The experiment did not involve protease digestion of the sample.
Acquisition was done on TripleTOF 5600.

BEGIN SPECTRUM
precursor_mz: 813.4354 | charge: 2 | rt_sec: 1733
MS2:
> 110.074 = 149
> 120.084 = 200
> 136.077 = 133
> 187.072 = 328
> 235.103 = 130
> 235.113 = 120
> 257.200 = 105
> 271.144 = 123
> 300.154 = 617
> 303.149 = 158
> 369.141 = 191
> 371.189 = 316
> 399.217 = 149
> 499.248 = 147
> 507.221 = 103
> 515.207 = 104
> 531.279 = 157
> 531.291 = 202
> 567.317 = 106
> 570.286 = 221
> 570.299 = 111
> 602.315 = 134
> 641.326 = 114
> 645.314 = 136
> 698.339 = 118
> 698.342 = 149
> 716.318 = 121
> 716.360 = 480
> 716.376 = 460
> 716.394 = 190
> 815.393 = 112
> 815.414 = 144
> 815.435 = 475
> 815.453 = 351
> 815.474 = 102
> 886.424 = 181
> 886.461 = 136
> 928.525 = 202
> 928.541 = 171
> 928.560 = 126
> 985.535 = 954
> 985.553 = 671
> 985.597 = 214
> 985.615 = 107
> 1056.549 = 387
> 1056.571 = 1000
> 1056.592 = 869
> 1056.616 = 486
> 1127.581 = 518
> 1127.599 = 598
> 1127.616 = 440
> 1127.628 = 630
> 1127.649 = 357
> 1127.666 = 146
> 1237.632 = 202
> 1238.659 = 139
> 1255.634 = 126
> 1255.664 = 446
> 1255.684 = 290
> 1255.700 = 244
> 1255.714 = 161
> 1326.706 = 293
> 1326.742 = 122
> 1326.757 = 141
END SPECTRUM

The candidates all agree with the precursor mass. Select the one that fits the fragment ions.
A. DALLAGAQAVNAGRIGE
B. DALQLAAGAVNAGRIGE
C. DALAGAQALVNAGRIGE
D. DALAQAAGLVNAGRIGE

The answer is D. b and y ions matched: 8 for A, 8 for B, 13 for C and 17 for D.

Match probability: 99%
Assigned peaks:
531.291 → y5
602.315 → y6 +A
716.376 → y7 +N
815.435 → y8 +V
928.525 → y9 +L
985.535 → y10 +G
1056.571 → y11 +A
1127.616 → y12 +A
1255.684 → y13 +Q
1326.706 → y14 +A
187.072 → b2 +DA
300.154 → b3 +L
371.189 → b4 +A
499.248 → b5 +Q
570.286 → b6 +A
641.326 → b7 +A
698.342 → b8 +G
399.217 → y8-H2O^2
1238.659 → y13-NH3